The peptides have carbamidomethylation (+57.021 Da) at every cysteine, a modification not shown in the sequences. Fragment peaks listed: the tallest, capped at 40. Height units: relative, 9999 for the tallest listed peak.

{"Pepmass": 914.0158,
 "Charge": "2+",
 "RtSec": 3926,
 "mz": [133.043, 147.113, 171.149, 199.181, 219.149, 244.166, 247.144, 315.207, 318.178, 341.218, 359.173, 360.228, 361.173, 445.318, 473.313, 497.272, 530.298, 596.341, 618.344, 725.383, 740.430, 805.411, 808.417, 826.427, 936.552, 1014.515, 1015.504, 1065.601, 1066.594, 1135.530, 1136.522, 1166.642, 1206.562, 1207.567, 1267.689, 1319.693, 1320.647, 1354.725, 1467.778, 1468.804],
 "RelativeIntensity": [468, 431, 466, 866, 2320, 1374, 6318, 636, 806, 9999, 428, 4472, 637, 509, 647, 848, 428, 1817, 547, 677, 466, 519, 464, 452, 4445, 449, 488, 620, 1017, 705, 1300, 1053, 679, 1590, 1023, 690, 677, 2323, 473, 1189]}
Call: FVIISTTEPVGATAVPPK
Chance of being right: 0.99
PTMs: none; Formula: C85H139N19O25; Calculated monoisotopic mass: 1826.0190 Da; Error: -1.0 ppm; Intensity explained: 69%; Source protein: Eukaryotic translation initiation factor 3 subunit B (PRT1, A0A8S9A3D2); Precursor neutral mass: 1826.017 Da; Order not fixed by the main ion series: F1-V2, P9-V10, G11-V15
Explained peaks:
y1: 147.113
a2: 219.149
y2: 244.166
b2: 247.144
y3: 341.218
b3: 360.228
a4: 445.318
b4: 473.313
int PVGATA: 497.272
y8: 740.430
y10: 936.552
y11: 1065.601
y12: 1166.642
y13: 1267.689
y14: 1354.725
b15-H2O: 1468.804

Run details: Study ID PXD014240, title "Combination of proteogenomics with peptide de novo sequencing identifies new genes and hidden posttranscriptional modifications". Organism(s): Sordaria macrospora. Sample conditions: strain: R19027 (wild type); genotype: wild type; genome: PRJNA391581; material: mycelium; time: 7 days; medium: BMM liquid medium; method: trypsin digestion, pH 8. Proteins were subjected to digestion with trypsin.